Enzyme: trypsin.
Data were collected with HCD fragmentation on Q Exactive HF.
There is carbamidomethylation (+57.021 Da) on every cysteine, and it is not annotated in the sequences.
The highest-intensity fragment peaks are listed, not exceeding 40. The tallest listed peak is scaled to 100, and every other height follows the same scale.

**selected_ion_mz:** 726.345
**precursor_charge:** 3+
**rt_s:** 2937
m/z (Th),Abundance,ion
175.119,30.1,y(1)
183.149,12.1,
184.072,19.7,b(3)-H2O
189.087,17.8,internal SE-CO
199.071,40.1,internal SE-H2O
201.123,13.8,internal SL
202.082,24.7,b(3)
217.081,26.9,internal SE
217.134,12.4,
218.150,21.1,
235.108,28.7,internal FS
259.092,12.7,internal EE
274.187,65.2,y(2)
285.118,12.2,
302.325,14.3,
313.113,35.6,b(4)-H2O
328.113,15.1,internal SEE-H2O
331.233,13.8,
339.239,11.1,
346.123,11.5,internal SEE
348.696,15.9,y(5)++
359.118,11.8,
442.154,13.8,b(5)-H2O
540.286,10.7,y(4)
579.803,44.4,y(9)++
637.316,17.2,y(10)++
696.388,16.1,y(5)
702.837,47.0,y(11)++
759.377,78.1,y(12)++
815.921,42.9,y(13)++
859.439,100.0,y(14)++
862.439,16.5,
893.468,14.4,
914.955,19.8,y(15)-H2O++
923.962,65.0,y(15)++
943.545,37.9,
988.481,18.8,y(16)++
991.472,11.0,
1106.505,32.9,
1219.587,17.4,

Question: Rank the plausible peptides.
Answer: GGSEESLLMDLFSDRHEVR (prob. 0.99)
Likely interfering peptide: DFKPIKEVIDECEEIIAK (3+, m/z 726.05): y(2) = 218.150, y(3) = 331.233, y(8) = 991.472, y(9) = 1106.505, y(10) = 1219.587